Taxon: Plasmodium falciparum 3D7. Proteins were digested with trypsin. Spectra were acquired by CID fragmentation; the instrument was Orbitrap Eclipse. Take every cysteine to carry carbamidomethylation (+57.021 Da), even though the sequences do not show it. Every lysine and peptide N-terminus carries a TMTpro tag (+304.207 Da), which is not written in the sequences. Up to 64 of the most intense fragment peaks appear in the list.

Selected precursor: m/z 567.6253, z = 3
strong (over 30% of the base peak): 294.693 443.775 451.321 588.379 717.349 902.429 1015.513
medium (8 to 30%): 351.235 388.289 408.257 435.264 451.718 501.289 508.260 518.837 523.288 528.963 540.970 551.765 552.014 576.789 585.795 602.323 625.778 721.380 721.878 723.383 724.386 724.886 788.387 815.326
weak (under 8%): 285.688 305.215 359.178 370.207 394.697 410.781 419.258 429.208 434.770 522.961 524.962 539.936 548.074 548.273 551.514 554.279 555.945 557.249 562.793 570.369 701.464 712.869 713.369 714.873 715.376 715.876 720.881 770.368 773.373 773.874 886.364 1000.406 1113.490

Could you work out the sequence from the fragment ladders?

Neutral mass 1699.854 Da (precursor m/z 567.6253, 3+).

y ladder (C-terminus first), start = water + proton (19.018):
y1 451.321: +432.303 = K(+304.21)
y2 588.379: +137.058 = H
y3 701.464: +113.085 = L/I
Intact peptide (MH+) less the final y ion: 999.40 = unidentified residues

Reading the b ions from the N-terminus, with a proton (1.007) as the start:
b1 419.258: +418.251 = N with the terminal +304.21
b? 815.326: +396.068 = unidentified residues
b? 886.364: +71.038 = A
b? 1000.406: +114.042 = N
b? 1113.490: +113.084 = L/I
Last b ion to whole peptide (MH+, less water): 569.36 = perhaps H + K(+304.21) (order unknown)

Result: N[gap 396.068]ANLHK, incomplete where a mass is shown. Any L could be I.

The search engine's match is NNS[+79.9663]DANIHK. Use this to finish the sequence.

The gap of 396.068 is NS[+79.9663]D, calculated 396.068.
Its calculated mass is 1699.854 Da, and the precursor gives 1699.854.

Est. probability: 0.99
Annotated peaks: y1 at 451.321; y2 at 588.379; y2++ at 294.693; y3 at 701.464; y3++ at 351.235; y4++ at 408.257; y5++ at 443.775; y6++ at 501.289; b1 at 419.258; b4 at 815.326; b5 at 886.364; b6 at 1000.406; b7 at 1113.490; b8++ at 625.778; y2-H2O at 570.369; y5-NH3++ at 435.264; b3-H3PO4 at 602.323; b4-H3PO4 at 717.349; b5-H3PO4 at 788.387; b6-H3PO4 at 902.429; b7-H3PO4 at 1015.513; b8-H3PO4++ at 576.789; tag ion at 305.215